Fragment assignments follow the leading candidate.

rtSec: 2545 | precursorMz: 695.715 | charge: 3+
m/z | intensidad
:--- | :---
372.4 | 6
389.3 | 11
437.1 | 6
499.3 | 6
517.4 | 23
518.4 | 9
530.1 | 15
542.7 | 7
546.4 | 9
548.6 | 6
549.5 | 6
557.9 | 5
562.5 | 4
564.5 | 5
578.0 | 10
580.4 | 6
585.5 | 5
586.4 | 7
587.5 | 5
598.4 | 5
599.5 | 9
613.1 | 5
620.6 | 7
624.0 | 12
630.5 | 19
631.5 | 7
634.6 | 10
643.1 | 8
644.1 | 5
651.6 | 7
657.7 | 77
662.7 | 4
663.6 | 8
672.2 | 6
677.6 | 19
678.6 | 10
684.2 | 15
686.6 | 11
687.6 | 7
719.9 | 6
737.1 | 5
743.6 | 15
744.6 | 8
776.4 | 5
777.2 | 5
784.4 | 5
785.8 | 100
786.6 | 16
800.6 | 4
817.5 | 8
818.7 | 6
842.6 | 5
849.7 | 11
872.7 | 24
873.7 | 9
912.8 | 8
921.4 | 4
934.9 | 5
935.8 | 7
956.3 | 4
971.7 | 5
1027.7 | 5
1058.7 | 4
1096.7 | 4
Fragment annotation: 389.3 [y3]; 517.4 [y4]; 630.5 [y5]; 743.6 [y6]; 872.7 [y7]; 971.7 [y8]; 1058.7 [y9]; 530.1 [y9++]; 737.1 [y13++]; 785.8 [y14++]; 849.7 [y15++]; 624.0 [y17+++]; 657.7 [y18+++]; 1027.7 [b10]; 557.9 [b11++]; 956.3 [b18++]; 518.4 [y4 13C]; 631.5 [y5 13C]; 744.6 [y6 13C]; 873.7 [y7 13C]
ID: DTGNKPVSLDSVELIKTLR (highly likely)
Modifications: none
Theoretical neutral mass: 2084.1477 Da
Matched intensity: 54%
Bonds covered: 13 of 18
Taxon: Bacillus subtilis
Measured neutral mass: 2084.123 Da
Residues the ladder does not order: G3-N4, V7-D10, T17-L18

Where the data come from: In terms of species, the sample is from Bacillus subtilis subsp. subtilis str. 168. The sample: strain: 168 trp+; material: cells (intracellular proteins); extract: Arg-C digest; method: LTQ Orbitrap Elite, CID. Fragmented using CID. Fragment m/z values are accurate only to about 0.5.